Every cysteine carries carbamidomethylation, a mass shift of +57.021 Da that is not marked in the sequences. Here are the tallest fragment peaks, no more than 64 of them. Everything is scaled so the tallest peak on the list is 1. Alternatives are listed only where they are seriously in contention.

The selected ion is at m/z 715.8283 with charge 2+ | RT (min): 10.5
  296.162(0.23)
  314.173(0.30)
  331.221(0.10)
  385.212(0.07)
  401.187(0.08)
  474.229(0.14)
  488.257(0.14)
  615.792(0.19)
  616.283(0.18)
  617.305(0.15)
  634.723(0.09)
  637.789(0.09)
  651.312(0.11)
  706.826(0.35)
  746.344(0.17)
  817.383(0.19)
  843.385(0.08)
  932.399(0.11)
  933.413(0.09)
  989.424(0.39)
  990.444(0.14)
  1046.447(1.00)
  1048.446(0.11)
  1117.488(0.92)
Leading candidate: EAIAGGDAEENAQR
Certainty: 0.99
Close rivals: none
Calculated monoisotopic mass: 1429.6433 Da | Precursor mass error: -0.9 ppm | Explained intensity: 80% | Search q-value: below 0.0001 | From protein: Anthranilate phosphoribosyltransferase (trpD, Q1CZH6) | Location: 263-276 | Protein's organism: Myxococcus xanthus | Residues whose order the peaks leave open: N11-R14
Peaks accounted for:
- 296.162: b3-H2O
- 314.173: b3
- 385.212: b4
- 488.257: y4
- 615.792: y12 2+
- 617.305: y5
- 651.312: y13 2+
- 706.826: p-H2O 2+
- 746.344: y6
- 817.383: y7
- 932.399: y8
- 989.424: y9
- 1046.447: y10
- 1117.488: y11

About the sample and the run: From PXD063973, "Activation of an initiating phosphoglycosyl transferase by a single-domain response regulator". The sample was taken from Myxococcus xanthus DK 1622. Conditions of this sample: strain: DK1622 background; material: cells. Protease used: trypsin. The spectra come from Orbitrap Exploris 480, and fragmentation was by HCD.